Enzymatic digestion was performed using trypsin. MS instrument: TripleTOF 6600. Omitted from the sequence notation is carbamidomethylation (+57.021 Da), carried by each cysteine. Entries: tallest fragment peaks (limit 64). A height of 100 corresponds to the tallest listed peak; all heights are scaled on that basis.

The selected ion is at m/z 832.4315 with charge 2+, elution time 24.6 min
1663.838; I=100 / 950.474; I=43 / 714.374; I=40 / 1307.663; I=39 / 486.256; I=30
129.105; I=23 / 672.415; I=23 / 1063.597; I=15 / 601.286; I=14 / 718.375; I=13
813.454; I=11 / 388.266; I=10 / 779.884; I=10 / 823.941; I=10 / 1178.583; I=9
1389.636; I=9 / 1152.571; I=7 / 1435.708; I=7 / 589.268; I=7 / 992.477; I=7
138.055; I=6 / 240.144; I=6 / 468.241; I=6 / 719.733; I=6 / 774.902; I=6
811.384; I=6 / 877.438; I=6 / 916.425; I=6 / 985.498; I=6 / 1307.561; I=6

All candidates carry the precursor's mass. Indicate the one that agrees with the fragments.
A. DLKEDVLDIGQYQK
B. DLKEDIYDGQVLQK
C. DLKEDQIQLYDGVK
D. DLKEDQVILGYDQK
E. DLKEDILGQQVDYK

B
Matched ions (b and y): 7 for A, 12 for B, 7 for C, 7 for D and 8 for E.

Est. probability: 0.99
Annotation:
388.266: y3
468.241: b4-H2O
486.256: b4
589.268: b10++
601.286: b5
672.415: y6
714.374: b6
718.375: y12++
774.902: y13++
877.438: b7
992.477: b8
1063.597: y9
1178.583: y10
1307.663: y11